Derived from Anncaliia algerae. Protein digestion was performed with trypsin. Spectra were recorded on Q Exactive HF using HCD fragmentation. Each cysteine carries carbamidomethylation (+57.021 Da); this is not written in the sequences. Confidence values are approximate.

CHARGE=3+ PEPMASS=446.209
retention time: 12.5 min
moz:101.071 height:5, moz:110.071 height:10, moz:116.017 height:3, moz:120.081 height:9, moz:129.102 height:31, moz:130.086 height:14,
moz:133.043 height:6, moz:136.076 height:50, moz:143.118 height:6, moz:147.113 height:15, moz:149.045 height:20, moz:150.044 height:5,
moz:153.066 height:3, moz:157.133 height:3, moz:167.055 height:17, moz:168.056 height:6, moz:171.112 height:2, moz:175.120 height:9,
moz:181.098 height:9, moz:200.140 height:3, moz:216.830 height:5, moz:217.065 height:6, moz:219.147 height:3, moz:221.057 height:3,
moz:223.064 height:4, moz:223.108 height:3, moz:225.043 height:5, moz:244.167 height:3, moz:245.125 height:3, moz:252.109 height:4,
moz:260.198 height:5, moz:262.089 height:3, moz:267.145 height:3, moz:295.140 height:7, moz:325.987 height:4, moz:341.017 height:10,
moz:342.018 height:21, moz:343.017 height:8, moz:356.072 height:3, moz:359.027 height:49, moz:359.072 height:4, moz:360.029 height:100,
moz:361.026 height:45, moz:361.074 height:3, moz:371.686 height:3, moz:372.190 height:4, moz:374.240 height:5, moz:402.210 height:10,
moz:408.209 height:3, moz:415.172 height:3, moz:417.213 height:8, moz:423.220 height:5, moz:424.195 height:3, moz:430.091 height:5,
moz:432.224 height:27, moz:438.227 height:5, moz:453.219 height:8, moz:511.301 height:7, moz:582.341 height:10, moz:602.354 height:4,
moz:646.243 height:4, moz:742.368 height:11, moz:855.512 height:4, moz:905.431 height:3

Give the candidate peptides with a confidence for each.
M(+15.99)NGLYCAHNLK, probability 99%

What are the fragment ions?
{"imm. H": 110.071, "y1-H2O": 129.102, "y1-NH3": 130.086, "imm. C(cam)": 133.043, "imm. Y": 136.076, "y1": 147.113, "y2": 260.198, "b2": 262.089, "y6^2": 371.686, "y3": 374.240, "b4-NH3": 415.172, "y7^2": 453.219, "y4": 511.301, "y5": 582.341, "y6": 742.368, "y7": 905.431}